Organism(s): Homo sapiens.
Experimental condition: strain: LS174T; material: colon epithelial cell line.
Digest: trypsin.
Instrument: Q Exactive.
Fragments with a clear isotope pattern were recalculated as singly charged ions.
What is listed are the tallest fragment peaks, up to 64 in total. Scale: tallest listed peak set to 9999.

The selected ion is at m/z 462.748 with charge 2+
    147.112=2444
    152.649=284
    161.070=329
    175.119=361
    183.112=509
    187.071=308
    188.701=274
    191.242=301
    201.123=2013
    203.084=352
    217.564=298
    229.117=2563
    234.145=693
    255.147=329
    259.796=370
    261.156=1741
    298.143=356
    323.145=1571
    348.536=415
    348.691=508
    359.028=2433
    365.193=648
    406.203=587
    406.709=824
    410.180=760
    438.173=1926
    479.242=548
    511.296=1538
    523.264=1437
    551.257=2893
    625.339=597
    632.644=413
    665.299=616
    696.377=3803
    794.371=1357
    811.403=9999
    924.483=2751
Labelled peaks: 147.112 = y1 +K, 261.156 = y2 +N, 511.296 = y4 +HL, 625.339 = y5 +N, 696.377 = y6 +A, 348.691 = y6²⁺, 811.403 = y7 +D, 406.203 = y7²⁺, 229.117 = b2 +ID, 551.257 = b5 +ANH, 794.371 = y7-NH3, 201.123 = a2, 523.264 = a5, 924.483 = precursor, 187.071 = int. DA, 323.145 = int. ANH, 365.193 = int. NHL, 438.173 = int. DANH
Call: IDANHLNK
ID confidence: 99%
Other candidates: n/a
Modified residues: none | Chemical formula: C39H65N13O13 | Calculated monoisotopic mass: 923.4825 Da | Cleavages seen: 7 of 7 | Protein match: Heterogeneous nuclear ribonucleoprotein M (HNRNPM, P52272) | Neutral mass: 923.481 Da | Order taken from the database: none